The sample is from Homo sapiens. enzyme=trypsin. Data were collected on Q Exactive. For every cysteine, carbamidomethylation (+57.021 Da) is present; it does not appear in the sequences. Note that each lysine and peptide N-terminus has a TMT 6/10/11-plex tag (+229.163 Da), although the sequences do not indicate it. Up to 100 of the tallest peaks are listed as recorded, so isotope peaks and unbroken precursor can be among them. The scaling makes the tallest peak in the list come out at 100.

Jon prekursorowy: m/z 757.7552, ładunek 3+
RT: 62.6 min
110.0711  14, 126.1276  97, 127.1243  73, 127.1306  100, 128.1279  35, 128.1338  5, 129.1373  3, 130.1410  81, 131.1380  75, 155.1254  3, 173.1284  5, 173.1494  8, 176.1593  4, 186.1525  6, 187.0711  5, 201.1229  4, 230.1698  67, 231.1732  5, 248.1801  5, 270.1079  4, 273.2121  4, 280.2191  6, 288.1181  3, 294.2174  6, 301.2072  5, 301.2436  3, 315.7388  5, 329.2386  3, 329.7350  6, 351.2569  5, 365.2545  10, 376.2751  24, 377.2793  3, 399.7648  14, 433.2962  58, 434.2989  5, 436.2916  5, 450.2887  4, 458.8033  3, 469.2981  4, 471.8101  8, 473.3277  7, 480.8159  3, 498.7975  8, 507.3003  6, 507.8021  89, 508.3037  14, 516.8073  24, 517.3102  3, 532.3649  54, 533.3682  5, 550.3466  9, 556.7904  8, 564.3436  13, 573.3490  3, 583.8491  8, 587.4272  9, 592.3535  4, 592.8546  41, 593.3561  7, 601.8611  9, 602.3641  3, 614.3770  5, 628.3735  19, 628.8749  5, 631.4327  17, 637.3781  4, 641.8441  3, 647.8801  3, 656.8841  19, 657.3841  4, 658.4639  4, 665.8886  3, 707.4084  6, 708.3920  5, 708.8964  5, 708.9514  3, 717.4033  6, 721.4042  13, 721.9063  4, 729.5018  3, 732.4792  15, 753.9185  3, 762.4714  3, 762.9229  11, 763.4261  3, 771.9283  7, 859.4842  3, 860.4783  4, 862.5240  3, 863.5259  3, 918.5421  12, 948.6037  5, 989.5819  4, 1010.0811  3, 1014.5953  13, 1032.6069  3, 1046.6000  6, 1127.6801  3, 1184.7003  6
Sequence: KAAS[Phospho]TDLGAGETVVGK - more likely than not; else KAAST[Phospho]DLGAGETVVGK - less likely
The fragments leave the site open.
Protein: R3H domain-containing protein 1 (R3HDM1, Q15032)
Position in protein: 970-985
Organism: Homo sapiens
Neutral mass: 2270.244 Da
Fragment annotation (top candidate):
126.1276 tag reporter
127.1243 tag reporter
127.1306 tag reporter
128.1279 tag reporter
128.1338 tag reporter
129.1373 tag reporter
130.1410 tag reporter
131.1380 tag reporter
173.1284 internal-TV-CO
187.0711 internal-GE
201.1229 internal-TV
230.1698 tag ion
231.1732 tag ion iso1
270.1079 internal-GET-H2O
288.1181 internal-GET
294.2174 b1^2
329.7350 b2^2
365.2545 b3^2
376.2751 y1
377.2793 y1 iso1
399.7648 b4-H3PO4^2
433.2962 y2
434.2989 y2 iso1
450.2887 b5-H3PO4^2
507.8021 b6-H3PO4^2
508.3037 b6-H3PO4^2 iso1
532.3649 y3
533.3682 y3 iso1
556.7904 b6^2
564.3436 b7-H3PO4^2
587.4272 b1
592.8546 b8-H3PO4^2
593.3561 b8-H3PO4^2 iso1
628.3735 b9-H3PO4^2
628.8749 b9-H3PO4^2 iso1
631.4327 y4
641.8441 b8^2
656.8841 b10-H3PO4^2
657.3841 b10-H3PO4^2 iso1
658.4639 b2
721.4042 b11-H3PO4^2
721.9063 b11-H3PO4^2 iso1
729.5018 b3
732.4792 y5
771.9283 b12-H3PO4^2
918.5421 y7
989.5819 y8
1014.5953 b6-H3PO4
1046.6000 y9
1127.6801 b7-H3PO4
1184.7003 b8-H3PO4